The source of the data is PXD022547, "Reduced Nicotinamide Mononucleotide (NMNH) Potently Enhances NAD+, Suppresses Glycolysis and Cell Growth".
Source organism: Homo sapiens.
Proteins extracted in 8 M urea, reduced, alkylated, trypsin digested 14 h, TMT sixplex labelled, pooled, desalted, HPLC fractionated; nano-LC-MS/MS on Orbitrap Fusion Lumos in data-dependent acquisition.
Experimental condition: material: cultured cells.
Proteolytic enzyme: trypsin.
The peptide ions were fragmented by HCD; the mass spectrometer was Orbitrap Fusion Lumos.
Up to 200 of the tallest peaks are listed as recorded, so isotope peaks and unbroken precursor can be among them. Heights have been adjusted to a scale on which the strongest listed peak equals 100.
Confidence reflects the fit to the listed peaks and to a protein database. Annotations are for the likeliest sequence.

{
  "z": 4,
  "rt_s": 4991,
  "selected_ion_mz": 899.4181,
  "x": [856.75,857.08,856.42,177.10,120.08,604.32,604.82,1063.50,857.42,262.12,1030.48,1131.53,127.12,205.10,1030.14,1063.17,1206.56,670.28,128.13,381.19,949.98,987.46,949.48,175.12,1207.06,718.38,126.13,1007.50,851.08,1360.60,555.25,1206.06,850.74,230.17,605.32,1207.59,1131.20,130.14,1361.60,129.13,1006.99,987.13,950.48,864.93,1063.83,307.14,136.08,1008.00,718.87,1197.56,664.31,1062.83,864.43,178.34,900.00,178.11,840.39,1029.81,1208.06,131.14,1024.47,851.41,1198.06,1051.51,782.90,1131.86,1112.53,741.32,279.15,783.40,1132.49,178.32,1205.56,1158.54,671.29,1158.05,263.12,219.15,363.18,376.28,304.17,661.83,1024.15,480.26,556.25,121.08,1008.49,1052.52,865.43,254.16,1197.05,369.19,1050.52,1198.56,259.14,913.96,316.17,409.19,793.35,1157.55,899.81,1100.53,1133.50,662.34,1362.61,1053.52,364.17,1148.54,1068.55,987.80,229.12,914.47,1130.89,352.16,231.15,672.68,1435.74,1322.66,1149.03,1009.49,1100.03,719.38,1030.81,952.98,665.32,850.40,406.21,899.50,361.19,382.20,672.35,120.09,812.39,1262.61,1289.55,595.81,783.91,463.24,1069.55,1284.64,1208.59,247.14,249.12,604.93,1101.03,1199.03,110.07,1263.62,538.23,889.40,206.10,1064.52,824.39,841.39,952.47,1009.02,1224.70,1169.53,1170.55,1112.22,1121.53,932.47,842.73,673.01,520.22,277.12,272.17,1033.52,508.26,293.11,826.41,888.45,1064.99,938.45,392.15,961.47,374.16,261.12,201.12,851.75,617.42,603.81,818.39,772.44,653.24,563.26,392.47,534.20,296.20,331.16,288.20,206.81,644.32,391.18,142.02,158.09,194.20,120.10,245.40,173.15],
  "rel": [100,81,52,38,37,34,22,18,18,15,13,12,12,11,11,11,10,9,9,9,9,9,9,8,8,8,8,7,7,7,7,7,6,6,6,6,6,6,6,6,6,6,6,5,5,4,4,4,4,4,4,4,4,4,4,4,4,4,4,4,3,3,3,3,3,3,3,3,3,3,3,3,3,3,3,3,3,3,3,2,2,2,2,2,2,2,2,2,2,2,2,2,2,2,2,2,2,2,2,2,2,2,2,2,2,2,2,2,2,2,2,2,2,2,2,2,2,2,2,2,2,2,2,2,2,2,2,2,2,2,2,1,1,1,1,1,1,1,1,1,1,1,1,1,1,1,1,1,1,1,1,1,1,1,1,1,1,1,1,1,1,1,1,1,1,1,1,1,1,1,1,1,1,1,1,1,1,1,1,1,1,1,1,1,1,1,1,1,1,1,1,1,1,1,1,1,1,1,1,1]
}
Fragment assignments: 175.12 = y1 +R; 304.17 = y2 +E; 664.31 = y5 +LC[Carbamidomethyl]S; 793.35 = y6 +E; 604.32 = y8(2+) +GK[TMT6plex]; 1322.66 = y9 +D; 661.83 = y9(2+); 1435.74 = y10 +L; 718.38 = y10(2+); 782.90 = y11(2+) +E; 864.43 = y12(2+) +Y; 913.96 = y13(2+) +V; 949.48 = y14(2+) +A; 1006.99 = y15(2+) +D; 1100.03 = y17(2+) +AD; 1157.55 = y18(2+) +D; 856.42 = y20(3+) +PR; 1029.81 = y24(3+); 1062.83 = y25(3+) +V; 205.10 = b2 +GF; 262.12 = b3 +G; 409.19 = b4 +F; 508.26 = b5 +V; 158.09 = y1-NH3; 534.20 = y4-NH3; 595.81 = y8-NH3(2+); 1148.54 = y18-H2O(2+); 391.18 = b4-H2O; 177.10 = a2; 381.19 = a4; 480.26 = a5; 201.12 = int. VE-CO; 219.15 = int. FV-CO; 229.12 = int. VE; 247.14 = int. FV; 249.12 = int. EF-CO; 254.16 = int. PR; 277.12 = int. EF; 293.11 = int. YE; 352.16 = int. FGF; 369.19 = int. DPR; 392.15 = int. FED; 555.25 = int. PRDAD; 670.28 = int. PRDADD; 120.08 = immonium F; 136.08 = immonium Y; 230.17 = whole tag; 126.13 = tag reporter; 127.12 = tag reporter; 128.13 = tag reporter; 129.13 = tag reporter; 130.14 = tag reporter; 131.14 = tag reporter; 121.08 = immonium F 13C; 178.11 = a2 13C; 206.10 = b2 13C; 263.12 = b3 13C; 382.20 = a4 13C; 556.25 = int. PRDAD 13C; 604.82 = y8(2+) 13C; 605.32 = y8(2+) 13C2; 662.34 = y9(2+) 13C; 665.32 = y5 13C; 671.29 = int. PRDADD 13C; 718.87 = y10(2+) 13C; 719.38 = y10(2+) 13C2; 783.40 = y11(2+) 13C; 856.75 = y20(3+) 13C; 857.08 = y20(3+) 13C2; 857.42 = y20(3+) 13C3; 864.93 = y12(2+) 13C; 865.43 = y12(2+) 13C2; 914.47 = y13(2+) 13C; 949.98 = y14(2+) 13C; 950.48 = y14(2+) 13C2; 1007.50 = y15(2+) 13C; 1008.00 = y15(2+) 13C2; 1030.14 = y24(3+) 13C; 1030.48 = y24(3+) 13C2; 1030.81 = y24(3+) 13C3; 1063.17 = y25(3+) 13C; 1063.50 = y25(3+) 13C2; 1063.83 = y25(3+) 13C3; 1100.53 = y17(2+) 13C; 1101.03 = y17(2+) 13C2; 1158.05 = y18(2+) 13C; 1158.54 = y18(2+) 13C2
Peptide call: GFGFVEFEDPRDADDAVYELDGK[TMT6plex]ELC[Carbamidomethyl]SER, probability 99%
Modified residues: a TMT 6/10/11-plex tag on K23 and carbamidomethylation on C26
Chemical formula: C154[13C]4H233N38[15N]O55S
Calculated monoisotopic mass: 3593.6459 Da
Mass error: -0.7 ppm
Intensity explained: 73%
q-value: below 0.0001
Taxon: Homo sapiens
Stretches of unproven order: G1-F2, E6-D9, P10-R11, A13-D14, G22-K23, L25-S27